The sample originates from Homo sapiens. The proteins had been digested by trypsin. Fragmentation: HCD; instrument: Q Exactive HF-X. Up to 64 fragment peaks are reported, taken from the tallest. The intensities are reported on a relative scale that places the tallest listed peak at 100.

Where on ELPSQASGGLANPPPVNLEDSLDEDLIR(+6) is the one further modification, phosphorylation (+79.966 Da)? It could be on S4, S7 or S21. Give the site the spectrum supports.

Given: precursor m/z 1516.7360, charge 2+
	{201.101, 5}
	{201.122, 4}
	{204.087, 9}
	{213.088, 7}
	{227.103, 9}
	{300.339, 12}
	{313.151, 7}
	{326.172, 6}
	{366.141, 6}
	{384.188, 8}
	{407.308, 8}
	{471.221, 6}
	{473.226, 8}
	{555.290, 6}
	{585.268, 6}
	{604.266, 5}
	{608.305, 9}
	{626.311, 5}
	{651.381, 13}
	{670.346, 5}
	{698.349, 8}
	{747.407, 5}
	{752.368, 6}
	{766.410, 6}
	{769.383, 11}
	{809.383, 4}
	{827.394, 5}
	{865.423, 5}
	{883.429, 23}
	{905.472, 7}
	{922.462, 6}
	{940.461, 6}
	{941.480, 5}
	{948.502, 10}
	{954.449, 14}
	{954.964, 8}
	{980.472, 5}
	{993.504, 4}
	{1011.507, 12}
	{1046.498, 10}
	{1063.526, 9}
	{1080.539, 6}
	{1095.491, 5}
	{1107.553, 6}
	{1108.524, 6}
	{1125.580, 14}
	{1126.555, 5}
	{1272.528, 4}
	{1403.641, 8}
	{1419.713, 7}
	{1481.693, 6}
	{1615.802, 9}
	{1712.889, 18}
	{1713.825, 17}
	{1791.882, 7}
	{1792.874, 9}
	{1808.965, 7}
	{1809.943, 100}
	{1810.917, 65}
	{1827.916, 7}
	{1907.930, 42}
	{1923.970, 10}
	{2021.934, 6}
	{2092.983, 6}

Site assignment: S21 (ELPSQASGGLANPPPVNLEDS(ph)LDEDLIR(+6)). The modification must be on S21, not on S7, to fit y16²⁺ at 954.449, y14 at 1713.825 and y16 at 1907.930. y16²⁺ at 954.449, y14 at 1713.825 and y16 at 1907.930: consistent with S21, not with S4.

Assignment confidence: 99%
Marked peaks: y16-H3PO4 1809.94, y16 1907.93, y15-H3PO4 1712.89, y14 1713.83, y16²⁺ 954.45, y5 651.38, b11 1011.51, y8 1046.50, y8-H3PO4 948.50, y17-H3PO4 1923.97, b6-H2O 608.31, y9-H3PO4 1063.53, y14-H3PO4 1615.80, y15-H2O 1792.87, internal-PSQA 384.19, y11 1403.64, y3 407.31, y12-H3PO4 1419.71, y16-H3PO4²⁺ 905.47, internal-PSQ 313.15, b12-H2O 1107.55, y18 2092.98, b12-NH3 1108.52, y6 766.41, b10-H2O 922.46, internal-PSQAS 471.22, b8-H2O 752.37, b10 940.46, y17 2021.93, b6 626.31, b9 827.39, b11-H2O 993.50, y10-H2O 1272.53, b9-H2O 809.38